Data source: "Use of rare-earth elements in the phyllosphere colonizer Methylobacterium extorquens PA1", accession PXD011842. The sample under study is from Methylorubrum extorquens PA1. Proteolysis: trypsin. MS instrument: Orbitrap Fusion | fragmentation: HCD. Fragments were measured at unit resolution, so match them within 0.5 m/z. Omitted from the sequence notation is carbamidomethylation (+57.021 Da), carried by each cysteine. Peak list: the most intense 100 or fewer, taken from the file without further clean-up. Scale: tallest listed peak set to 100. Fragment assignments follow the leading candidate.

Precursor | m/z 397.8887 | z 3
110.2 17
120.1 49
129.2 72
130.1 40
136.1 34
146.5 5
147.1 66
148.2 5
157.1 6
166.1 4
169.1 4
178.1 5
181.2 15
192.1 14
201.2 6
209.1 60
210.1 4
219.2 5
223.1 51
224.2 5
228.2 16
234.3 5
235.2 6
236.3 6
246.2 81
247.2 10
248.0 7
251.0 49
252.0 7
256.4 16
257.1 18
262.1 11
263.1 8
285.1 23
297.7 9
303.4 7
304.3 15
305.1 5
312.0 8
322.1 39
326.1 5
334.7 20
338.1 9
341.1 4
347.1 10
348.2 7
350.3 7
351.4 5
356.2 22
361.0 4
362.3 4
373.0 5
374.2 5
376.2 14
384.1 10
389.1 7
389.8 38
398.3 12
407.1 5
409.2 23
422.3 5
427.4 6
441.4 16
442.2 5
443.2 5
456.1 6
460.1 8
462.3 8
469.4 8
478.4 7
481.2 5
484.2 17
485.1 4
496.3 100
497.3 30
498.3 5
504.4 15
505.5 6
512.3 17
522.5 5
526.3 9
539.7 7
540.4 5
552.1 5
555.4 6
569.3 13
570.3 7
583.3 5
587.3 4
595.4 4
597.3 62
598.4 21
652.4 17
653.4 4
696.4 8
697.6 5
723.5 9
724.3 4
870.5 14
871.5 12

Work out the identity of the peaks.
y_1 at 147.1, y_2 at 246.2, y_3 at 409.2, y_4 at 496.3, y_5 at 595.4, y_6 at 652.4, y_7 at 723.5, y_8 at 870.5, y_9(2+) at 504.4, b_3 at 322.1, b_4 at 469.4, b_6 at 597.3, b_7 at 696.4, y_1-H2O at 129.2, y_2-H2O at 228.2, imm F at 120.1, imm Y at 136.1, y_4 M+1 at 497.3, b_6 M+1 at 598.4, y_6 M+1 at 653.4

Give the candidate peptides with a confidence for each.
LAHFAGVSYVK
Confidence in the match: 0.99
Alternatives: none in contention

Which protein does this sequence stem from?
ABC transporter substrate-binding protein (BK022_06645, A0A1S1P7X0), residues 41 to 51 (other genes whose proteins hold it: 1).

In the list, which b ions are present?
b3, b4, b6 and b7.

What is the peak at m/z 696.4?
Ion b_7 is the peak at m/z 696.4: the first 7 residues (LAHFAGV), charge 1+.